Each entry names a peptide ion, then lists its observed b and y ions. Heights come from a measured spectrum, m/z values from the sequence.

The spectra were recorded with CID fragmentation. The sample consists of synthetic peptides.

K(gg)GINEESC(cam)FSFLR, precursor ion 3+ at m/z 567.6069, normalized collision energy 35
(175.119, 5)(y1) (261.655, 3)(y4^2) (288.203, 15)(y2) (300.167, 1)(b2)
(328.672, 3)(b5^2) (335.190, 12)(y5^2) (393.193, 22)(b6^2) (413.251, 9)(b3)
(415.205, 38)(y6^2) (435.271, 39)(y3) (436.709, 38)(b7^2) (458.721, 49)(y7^2)
(516.724, 35)(b8^2) (522.303, 100)(y4) (523.242, 38)(y8^2) (527.294, 12)(b4)
(587.763, 3)(y9^2) (590.259, 40)(b9^2) (633.775, 14)(b10^2) (644.785, 4)(y10^2)
(656.336, 13)(b5) (669.372, 92)(y5) (701.327, 3)(y11^2) (707.309, 9)(b11^2)
(729.838, 4)(y12^2) (763.851, 8)(b12^2) (785.379, 28)(b6) (829.403, 27)(y6)
(872.411, 17)(b7) (916.435, 26)(y7) (1032.442, 6)(b8) (1045.477, 2)(y8)

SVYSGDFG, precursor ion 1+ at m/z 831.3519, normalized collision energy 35
(350.171, 5)(b3) (395.156, 2)(y4) (437.203, 10)(b4) (482.188, 29)(y5)
(494.225, 4)(b5) (609.251, 51)(b6) (645.251, 81)(y6) (756.320, 100)(b7)

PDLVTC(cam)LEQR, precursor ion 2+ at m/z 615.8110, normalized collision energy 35
(213.087, 19)(b2) (303.178, 12)(y2) (326.171, 32)(b3) (425.239, 21)(b4)
(432.220, 12)(y3) (509.771, 2)(y8^2) (526.287, 7)(b5) (545.304, 10)(y4)
(686.318, 3)(b6) (705.335, 27)(y5) (799.402, 5)(b7) (806.383, 100)(y6)
(905.451, 27)(y7) (928.444, 8)(b8) (1018.535, 17)(y8) (1056.503, 3)(b9)
(1133.562, 5)(y9)

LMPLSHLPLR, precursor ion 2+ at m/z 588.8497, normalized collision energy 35
(245.132, 2)(b2) (342.185, 3)(b3) (361.719, 2)(y6^2) (385.256, 5)(y3)
(455.269, 5)(b4) (466.787, 100)(y8^2) (498.340, 3)(y4) (532.308, 5)(y9^2)
(542.301, 2)(b5) (635.399, 4)(y5) (679.360, 2)(b6) (722.431, 5)(y6)
(792.444, 4)(b7) (835.515, 2)(y7) (932.568, 16)(y8)

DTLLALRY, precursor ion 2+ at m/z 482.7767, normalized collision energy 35
(182.081, 43)(y1) (217.082, 11)(b2) (318.197, 1)(y5^2) (330.166, 23)(b3)
(338.182, 22)(y2) (374.739, 13)(y6^2) (392.240, 49)(b7^2) (425.263, 11)(y7^2)
(443.250, 51)(b4) (451.266, 53)(y3) (514.287, 33)(b5) (522.303, 82)(y4)
(627.371, 17)(b6) (635.388, 50)(y5) (748.472, 25)(y6) (783.472, 100)(b7)

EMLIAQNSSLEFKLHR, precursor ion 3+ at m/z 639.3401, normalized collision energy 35
(261.090, 2)(b2) (374.174, 2)(b3) (487.258, 1)(b4) (515.296, 5)(y8^2)
(553.357, 9)(y4) (558.296, 3)(b5) (615.833, 10)(y10^2) (679.862, 20)(y11^2)
(715.381, 100)(y12^2) (771.923, 22)(y13^2) (828.465, 14)(y14^2) (829.468, 2)(y6)
(893.985, 2)(y15^2)

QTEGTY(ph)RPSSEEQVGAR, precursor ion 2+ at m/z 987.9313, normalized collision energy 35
(303.178, 3)(y3) (402.246, 6)(y4) (530.305, 17)(y5) (659.347, 21)(y6)
(729.822, 3)(y12^2) (760.255, 1)(b6) (780.346, 5)(y13^2) (788.390, 2)(y7)
(808.857, 100)(y14^2) (836.846, 3)(b14^2) (865.357, 10)(b15^2) (873.378, 70)(y15^2)
(875.422, 12)(y8) (900.875, 7)(b16^2) (916.356, 3)(b7) (923.902, 10)(y16^2)
(962.454, 8)(y9) (1059.506, 14)(y10) (1316.516, 2)(b11) (1616.706, 6)(y14)

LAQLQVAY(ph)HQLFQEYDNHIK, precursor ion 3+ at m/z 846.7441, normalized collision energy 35
(260.197, 3)(y2) (313.187, 14)(b3) (395.198, 3)(y6^2) (397.256, 4)(y3)
(426.271, 14)(b4) (459.719, 4)(y7^2) (511.299, 15)(y4) (523.749, 8)(y8^2)
(552.766, 2)(b9^2) (554.330, 13)(b5) (597.283, 22)(y9^2) (616.795, 75)(b10^2)
(626.326, 12)(y5) (653.398, 16)(b6) (673.337, 51)(b11^2) (717.854, 4)(y11^2)
(724.435, 17)(b7) (746.871, 22)(b12^2) (786.384, 11)(y12^2) (789.389, 63)(y6)
(810.900, 22)(b13^2) (875.422, 31)(b14^2) (907.898, 35)(y13^2) (918.432, 40)(y7)
(943.417, 84)(y14^2) (956.953, 5)(b15^2) (967.465, 5)(b8) (992.951, 100)(y15^2)
(1014.467, 9)(b16^2) (1046.490, 38)(y8) (1056.981, 16)(y16^2) (1071.488, 6)(b17^2)
(1104.524, 9)(b9) (1113.523, 84)(y17^2) (1140.018, 16)(b18^2) (1177.552, 11)(y18^2)
(1193.559, 36)(y9) (1196.560, 45)(b19^2) (1213.070, 2)(y19^2) (1232.582, 12)(b10)
(1306.643, 7)(y10) (1345.666, 24)(b11) (1434.701, 4)(y11) (1492.735, 12)(b12)
(1620.793, 2)(b13) (1749.836, 1)(b14)

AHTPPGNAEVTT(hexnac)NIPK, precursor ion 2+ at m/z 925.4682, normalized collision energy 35
(310.151, 12)(b3) (675.321, 2)(b7) (722.370, 5)(y12^2) (770.896, 100)(y13^2)
(775.420, 1)(y5) (821.420, 20)(y14^2) (875.401, 2)(b9) (876.467, 4)(y6)
(889.950, 2)(y15^2) (974.469, 3)(b10) (975.536, 2)(y7) (1104.578, 2)(y8)
(1175.615, 2)(y9) (1289.658, 1)(y10) (1443.733, 4)(y12) (1540.785, 37)(y13)
(1606.771, 6)(b14) (1641.833, 6)(y14)

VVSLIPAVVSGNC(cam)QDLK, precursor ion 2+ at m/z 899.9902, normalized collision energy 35
(399.260, 6)(b4) (512.344, 22)(b5) (644.322, 6)(y12^2) (663.313, 2)(y5)
(680.434, 2)(b7) (700.864, 2)(y13^2) (757.406, 1)(y14^2) (777.356, 4)(y6)
(779.503, 8)(b8) (800.922, 2)(y15^2) (834.377, 18)(y7) (878.571, 7)(b9)
(921.409, 17)(y8) (965.603, 5)(b10) (1020.478, 17)(y9) (1022.624, 3)(b11)
(1119.546, 4)(y10) (1190.583, 2)(y11) (1287.636, 100)(y12) (1400.720, 3)(y13)
(1652.868, 2)(b16)

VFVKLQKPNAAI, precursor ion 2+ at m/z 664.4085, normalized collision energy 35
(247.144, 10)(b2) (346.213, 4)(b3) (358.229, 2)(b6^2) (371.216, 1)(y7^2)
(470.803, 1)(b8^2) (474.307, 6)(b4) (485.272, 16)(y5) (491.806, 12)(y9^2)
(527.824, 2)(b9^2) (541.340, 15)(y10^2) (563.343, 12)(b10^2) (587.392, 17)(b5)
(598.861, 100)(b11^2) (613.367, 16)(y6) (614.874, 8)(y11^2) (715.450, 18)(b6)
(741.425, 11)(y7) (843.545, 14)(b7) (854.509, 28)(y8) (940.598, 1)(b8)
(982.604, 10)(y9) (1081.673, 4)(y10) (1196.715, 1)(b11)